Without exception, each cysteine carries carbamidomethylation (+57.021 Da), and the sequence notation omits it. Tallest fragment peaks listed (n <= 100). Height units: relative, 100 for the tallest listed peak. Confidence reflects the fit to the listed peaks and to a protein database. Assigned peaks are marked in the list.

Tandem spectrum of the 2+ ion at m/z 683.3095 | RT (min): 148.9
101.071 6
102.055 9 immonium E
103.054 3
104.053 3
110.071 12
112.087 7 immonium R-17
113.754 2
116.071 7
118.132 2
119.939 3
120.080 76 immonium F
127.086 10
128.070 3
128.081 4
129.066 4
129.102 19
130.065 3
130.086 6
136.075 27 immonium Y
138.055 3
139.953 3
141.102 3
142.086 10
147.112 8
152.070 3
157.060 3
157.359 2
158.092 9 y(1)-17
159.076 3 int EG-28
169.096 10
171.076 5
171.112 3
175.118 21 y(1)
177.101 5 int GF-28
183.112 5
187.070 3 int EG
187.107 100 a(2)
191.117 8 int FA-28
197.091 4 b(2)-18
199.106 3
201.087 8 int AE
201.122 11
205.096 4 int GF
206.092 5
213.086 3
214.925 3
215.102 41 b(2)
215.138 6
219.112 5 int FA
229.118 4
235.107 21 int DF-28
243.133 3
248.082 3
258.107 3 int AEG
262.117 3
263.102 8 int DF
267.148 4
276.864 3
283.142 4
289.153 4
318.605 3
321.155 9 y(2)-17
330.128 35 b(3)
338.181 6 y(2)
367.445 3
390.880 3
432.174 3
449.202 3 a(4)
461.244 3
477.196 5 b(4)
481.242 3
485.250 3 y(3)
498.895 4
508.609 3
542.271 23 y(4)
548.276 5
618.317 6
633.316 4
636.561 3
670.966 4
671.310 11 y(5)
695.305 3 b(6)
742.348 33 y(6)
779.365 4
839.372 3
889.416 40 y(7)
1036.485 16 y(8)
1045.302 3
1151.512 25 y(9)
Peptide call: DVDFFAEGFYR
Chance of being right: 99%
Modifications: none
Molecular formula: C65H84N14O19
Calculated mass: 1364.6037 Da
Bond coverage: 9 of 10

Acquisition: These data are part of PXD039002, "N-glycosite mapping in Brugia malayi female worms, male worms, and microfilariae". The sample material stems from Brugia malayi. Sample conditions: material: whole worms; time: adult male; treatment: PNGase F deglycosylation in 18O water; extract: total tryptic peptides (no enrichment). Protein digestion was performed with trypsin. Data acquired on Q Exactive.